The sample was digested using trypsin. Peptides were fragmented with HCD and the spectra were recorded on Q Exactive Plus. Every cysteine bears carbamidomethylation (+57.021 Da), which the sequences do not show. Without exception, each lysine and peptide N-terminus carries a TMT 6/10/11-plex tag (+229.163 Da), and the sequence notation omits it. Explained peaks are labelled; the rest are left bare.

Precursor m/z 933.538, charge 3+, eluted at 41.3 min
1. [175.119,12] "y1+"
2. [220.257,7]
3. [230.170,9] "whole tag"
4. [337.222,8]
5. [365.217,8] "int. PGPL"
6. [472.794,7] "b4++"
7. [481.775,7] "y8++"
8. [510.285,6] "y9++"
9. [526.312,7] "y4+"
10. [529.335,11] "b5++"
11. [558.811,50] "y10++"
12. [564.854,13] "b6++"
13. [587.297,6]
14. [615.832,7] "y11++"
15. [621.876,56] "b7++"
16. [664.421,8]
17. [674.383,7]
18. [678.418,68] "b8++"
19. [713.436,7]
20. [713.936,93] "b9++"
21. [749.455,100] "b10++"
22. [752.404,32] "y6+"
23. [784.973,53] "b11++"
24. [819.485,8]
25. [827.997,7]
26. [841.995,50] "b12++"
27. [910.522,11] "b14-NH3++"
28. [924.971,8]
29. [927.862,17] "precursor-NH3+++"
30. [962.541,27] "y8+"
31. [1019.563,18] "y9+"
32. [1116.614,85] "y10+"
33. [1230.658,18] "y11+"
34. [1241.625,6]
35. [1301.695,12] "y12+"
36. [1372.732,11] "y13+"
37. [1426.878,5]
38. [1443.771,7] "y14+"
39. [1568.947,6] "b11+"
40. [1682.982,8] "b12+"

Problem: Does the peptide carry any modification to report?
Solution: Negative.

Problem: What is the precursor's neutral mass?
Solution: 2797.592 Da; that is (m/z − 1.00728) times 3.

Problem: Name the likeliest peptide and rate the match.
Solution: EKEVLANLAAANPGPLPETHLR
Match confidence: very high, 99%
Not ruled out: none close

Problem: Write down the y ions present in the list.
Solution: y1, y4, y6, y8, y9, y10, y11, y12, y13 and y14.

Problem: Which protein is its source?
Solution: Bifunctional chorismate mutase/prephenate dehydratase (pheA, A0ABX6NGV6), residues 67 to 88; number of other genes with the same peptide: 1.

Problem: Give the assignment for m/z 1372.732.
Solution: m/z 1372.732 is labelled y13+, which refers to the last 13 residues (AANPGPLPETHLR), charge 1+.